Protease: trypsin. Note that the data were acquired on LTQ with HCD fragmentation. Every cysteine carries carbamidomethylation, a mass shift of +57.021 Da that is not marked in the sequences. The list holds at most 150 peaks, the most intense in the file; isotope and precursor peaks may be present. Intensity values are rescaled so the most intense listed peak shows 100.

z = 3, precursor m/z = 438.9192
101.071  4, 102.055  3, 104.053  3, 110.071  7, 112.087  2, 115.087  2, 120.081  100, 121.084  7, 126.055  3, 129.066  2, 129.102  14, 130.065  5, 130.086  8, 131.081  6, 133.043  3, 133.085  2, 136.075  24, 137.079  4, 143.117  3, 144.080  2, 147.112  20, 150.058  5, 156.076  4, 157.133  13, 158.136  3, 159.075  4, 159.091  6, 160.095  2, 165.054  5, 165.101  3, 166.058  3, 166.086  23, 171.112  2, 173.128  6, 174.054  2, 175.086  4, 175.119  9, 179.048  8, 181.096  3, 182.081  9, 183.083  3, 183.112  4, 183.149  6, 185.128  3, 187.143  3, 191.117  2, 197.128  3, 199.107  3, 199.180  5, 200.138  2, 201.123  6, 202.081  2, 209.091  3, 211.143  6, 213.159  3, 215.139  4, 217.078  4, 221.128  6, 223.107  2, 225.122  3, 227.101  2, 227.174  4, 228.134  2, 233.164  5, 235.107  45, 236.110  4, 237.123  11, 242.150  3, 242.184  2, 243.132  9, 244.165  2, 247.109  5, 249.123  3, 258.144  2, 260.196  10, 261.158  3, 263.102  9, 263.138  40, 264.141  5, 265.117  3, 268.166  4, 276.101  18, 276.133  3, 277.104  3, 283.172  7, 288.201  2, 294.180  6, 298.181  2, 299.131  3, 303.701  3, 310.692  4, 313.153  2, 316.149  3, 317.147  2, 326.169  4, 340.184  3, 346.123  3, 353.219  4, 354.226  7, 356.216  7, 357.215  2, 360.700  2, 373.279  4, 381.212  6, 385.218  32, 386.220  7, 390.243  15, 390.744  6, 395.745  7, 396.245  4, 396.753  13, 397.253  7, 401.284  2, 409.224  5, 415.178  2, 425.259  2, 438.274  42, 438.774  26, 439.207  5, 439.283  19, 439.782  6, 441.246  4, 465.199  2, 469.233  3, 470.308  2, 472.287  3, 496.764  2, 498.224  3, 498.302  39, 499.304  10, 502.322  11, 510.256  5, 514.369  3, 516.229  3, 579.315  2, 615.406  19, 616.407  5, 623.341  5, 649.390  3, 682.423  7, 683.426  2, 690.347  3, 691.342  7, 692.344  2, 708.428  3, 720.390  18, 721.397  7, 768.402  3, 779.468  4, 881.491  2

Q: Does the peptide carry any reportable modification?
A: The answer is no.

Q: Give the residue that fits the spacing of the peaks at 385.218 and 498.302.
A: The residue matching the gap of 113.084 is leucine or isoleucine (L/I), residue mass 113.084.

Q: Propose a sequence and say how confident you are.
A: RIDLPPLESFK
Probability correct: 99%
Other candidates: none

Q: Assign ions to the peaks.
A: imm(E) at 102.06, imm(R-NH3) at 112.09, imm(F) at 120.08, imm(F) isotope at 121.08, y1-H2O+ at 129.10, y1-NH3+ at 130.09, y1+ at 147.11, y2+ at 294.18, b5++ at 298.18, internal DLP at 326.17, internal PLE at 340.18, y6++ at 360.70, y3+ at 381.21, b3+ at 385.22, b3+ isotope at 386.22, y7++ at 409.22, a4+ at 470.31, b4+ at 498.30, b4+ isotope at 499.30, y4+ at 510.26, y5+ at 623.34, y6+ at 720.39, y6+ isotope at 721.40

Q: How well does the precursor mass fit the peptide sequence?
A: Calculated m/z 438.9187 implies an error of +1.1 ppm.

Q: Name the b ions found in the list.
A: b3, b4 and b5.